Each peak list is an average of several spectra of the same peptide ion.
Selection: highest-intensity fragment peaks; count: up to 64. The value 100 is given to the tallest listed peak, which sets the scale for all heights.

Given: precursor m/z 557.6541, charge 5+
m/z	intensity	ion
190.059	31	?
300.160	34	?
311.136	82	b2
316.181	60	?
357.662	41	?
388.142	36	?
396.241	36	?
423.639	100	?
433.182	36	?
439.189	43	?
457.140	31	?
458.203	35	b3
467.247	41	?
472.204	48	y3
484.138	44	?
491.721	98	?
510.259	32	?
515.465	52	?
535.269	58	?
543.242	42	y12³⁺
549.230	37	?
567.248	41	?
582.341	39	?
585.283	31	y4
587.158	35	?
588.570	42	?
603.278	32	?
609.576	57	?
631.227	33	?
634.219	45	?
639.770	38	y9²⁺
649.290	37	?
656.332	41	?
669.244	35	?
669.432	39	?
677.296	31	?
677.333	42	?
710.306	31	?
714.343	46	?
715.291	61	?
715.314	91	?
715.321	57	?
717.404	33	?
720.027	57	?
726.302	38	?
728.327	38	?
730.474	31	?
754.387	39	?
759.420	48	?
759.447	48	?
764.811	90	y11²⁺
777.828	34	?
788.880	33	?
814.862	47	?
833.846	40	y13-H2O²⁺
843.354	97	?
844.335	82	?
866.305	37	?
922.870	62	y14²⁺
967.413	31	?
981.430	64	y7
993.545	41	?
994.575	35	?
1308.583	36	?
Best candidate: YFFQQLIC[Carbamidomethyl]GVSYC[Carbamidomethyl]HHMQIC[Carbamidomethyl]HR
Assignment confidence: 99%
Formula: C123H178N36O31S4; Calculated monoisotopic mass: 2783.2342 Da; Bonds covered: 9 of 20; Order not shown by the fragments: Y1-F2, Q4-I7, C8-G9, S11-Y12, C13-H14, H15-Q17, C19-R21

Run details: Sample species: Zea mays. The fragments were produced by CID.